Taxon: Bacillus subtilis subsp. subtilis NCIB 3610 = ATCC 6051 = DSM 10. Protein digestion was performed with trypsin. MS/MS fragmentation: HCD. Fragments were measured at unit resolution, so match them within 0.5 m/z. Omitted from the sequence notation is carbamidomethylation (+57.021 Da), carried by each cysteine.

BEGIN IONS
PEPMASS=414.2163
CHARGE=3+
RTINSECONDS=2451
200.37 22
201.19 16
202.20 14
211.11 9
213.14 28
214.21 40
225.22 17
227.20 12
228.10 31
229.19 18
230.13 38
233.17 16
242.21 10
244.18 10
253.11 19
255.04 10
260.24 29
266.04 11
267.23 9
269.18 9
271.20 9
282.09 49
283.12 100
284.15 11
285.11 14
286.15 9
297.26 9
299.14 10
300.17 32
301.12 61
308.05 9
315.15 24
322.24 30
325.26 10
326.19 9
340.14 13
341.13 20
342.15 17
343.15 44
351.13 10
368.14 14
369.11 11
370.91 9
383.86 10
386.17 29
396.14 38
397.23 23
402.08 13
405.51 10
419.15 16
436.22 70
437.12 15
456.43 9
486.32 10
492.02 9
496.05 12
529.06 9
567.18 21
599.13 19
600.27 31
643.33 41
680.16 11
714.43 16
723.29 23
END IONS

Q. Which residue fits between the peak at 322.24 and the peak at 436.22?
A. Gap: 113.98 | Match: asparagine (N) | Residue mass: 114.04

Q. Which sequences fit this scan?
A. TQILDAYNFR (confidence 0.99)

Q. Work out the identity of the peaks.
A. 436.22 [y3], 343.15 [b3], 230.13 [b2], 300.17 [y4^2], 322.24 [y2], 315.15 [a3], 419.15 [y3-NH3], 437.12 [y3 iso1]

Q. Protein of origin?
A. Putative NAD(P)H nitroreductase YfkO (yfkO, O34475), residues 6 to 15.

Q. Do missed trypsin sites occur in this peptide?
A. None.

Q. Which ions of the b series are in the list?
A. b2 and b3.